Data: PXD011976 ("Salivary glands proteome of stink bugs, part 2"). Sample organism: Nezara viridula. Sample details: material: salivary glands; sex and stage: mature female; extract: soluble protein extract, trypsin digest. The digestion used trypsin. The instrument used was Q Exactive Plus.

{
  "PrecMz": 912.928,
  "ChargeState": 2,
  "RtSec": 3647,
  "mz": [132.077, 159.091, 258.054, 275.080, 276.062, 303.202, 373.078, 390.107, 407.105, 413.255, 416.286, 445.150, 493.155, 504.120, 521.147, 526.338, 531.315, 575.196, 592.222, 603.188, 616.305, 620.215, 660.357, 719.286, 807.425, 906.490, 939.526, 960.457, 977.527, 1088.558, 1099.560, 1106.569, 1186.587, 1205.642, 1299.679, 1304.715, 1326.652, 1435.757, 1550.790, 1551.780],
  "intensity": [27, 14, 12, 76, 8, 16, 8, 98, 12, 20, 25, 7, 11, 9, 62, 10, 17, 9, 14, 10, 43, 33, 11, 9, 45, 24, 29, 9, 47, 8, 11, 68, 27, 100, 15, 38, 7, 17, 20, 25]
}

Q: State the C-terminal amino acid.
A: K (lysine).

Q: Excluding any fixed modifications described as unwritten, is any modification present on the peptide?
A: Yes, the peptide has carbamidomethylation on C2.

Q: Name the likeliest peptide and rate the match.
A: NC(cam)DMVVEAVFEDLGVK (prob. 99%)

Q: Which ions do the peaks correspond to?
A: 1205.642 -> y11, 390.107 -> b3, 275.080 -> b2, 1106.569 -> y10, 521.147 -> b4, 977.527 -> y9, 807.425 -> y7, 1304.715 -> y12, 620.215 -> b5, 416.286 -> y4, 906.490 -> y8, 1550.790 -> y14, 531.315 -> y5, 1435.757 -> y13, 303.202 -> y3, 592.222 -> a5, 258.054 -> b2-NH3, 407.105 -> internal-C(cam)DM, 493.155 -> a4, 660.357 -> y6, 603.188 -> b5-NH3, 504.120 -> b4-NH3, 719.286 -> b6, 373.078 -> b3-NH3, 1088.558 -> y10-H2O
Apparently also in the isolation window: LLWLLSC(cam)PLIPENTR, charge 2, m/z 913.00; its peaks: 413.255 -> b3, 526.338 -> b4, 616.305 -> y5, 939.526 -> y8, 1099.560 -> y9, 1186.587 -> y10, 1299.679 -> y11